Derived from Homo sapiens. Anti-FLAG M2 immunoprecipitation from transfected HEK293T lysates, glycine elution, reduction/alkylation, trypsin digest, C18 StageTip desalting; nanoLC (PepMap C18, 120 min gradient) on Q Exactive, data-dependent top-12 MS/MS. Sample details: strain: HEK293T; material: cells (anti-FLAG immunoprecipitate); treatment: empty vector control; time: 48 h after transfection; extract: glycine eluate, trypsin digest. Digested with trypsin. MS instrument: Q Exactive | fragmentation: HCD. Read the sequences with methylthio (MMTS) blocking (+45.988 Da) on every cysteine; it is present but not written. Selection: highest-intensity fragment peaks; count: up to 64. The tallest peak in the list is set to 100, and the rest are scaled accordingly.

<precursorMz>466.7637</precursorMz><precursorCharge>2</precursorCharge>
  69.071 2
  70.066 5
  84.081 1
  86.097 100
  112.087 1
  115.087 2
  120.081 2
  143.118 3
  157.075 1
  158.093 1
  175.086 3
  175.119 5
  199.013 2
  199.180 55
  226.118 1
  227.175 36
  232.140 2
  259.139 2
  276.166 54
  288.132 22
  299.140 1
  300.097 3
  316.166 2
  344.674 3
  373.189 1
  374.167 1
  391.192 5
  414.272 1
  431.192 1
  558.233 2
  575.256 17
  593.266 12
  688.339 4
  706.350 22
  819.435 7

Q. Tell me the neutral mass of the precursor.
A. Subtract 1.00728 from the m/z and multiply the result by 2: 931.513 Da.

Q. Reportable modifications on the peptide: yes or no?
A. Yes, oxidation on W4.

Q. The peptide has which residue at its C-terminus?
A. R = arginine.

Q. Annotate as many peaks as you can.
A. 175.119: y1 +R, 276.166: y2 +T, 391.192: y3 +D, 593.266: y4 +W(ox), 706.350: y5 +L, 819.435: y6 +L, 227.175: b2 +IL, 158.093: y1-17, 259.139: y2-17, 374.167: y3-17, 575.256: y4-18, 288.132: y4-18^2, 688.339: y5-18, 344.674: y5-18^2, 199.180: a2, 316.166: int(LW(ox)), 431.192: int(LW(ox)D), 86.097: Imm-L/I, 112.087: Imm-R-17

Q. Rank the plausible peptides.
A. ILLW(ox)DTR [90%]

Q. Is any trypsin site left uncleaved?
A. None.

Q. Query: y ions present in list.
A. y1, y2, y3, y4, y5 and y6.